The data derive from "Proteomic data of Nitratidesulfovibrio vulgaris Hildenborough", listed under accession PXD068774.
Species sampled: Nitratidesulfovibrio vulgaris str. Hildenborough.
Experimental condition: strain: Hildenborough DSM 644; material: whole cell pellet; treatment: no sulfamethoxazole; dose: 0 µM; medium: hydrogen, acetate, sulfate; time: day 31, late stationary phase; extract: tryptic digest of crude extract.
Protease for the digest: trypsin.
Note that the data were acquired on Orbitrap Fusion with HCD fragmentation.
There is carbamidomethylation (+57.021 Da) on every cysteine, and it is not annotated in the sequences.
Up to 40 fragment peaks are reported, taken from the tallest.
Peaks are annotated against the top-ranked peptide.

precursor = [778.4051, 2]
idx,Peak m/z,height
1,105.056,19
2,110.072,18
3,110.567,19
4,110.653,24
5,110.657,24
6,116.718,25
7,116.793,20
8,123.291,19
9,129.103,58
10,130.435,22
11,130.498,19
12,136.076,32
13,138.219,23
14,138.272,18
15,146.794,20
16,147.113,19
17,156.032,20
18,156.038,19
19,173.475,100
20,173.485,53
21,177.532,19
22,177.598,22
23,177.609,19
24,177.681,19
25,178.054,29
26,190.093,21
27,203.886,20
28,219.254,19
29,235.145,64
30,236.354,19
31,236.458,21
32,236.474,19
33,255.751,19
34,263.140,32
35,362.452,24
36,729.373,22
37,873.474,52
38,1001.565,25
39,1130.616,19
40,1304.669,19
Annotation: 147.11 [y1 +K], 873.47 [y8], 1001.57 [y9 +K], 1130.62 [y10 +E], 263.14 [b2 +VY], 129.10 [y1-H2O], 235.15 [a2], 136.08 [immonium Y]
Rank 1: VYYEKDANLEALK, probability 90%
Modifications: none
Molecular formula: C71H110N16O23
Precursor mass error: +1.7 ppm
Matched intensity: 28%
Backbone bonds with an ion: 5 of 12
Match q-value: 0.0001
Protein match: Ketol-acid reductoisomerase (NADP(+)) (ilvC, Q72CA6)
Taxon: Nitratidesulfovibrio vulgaris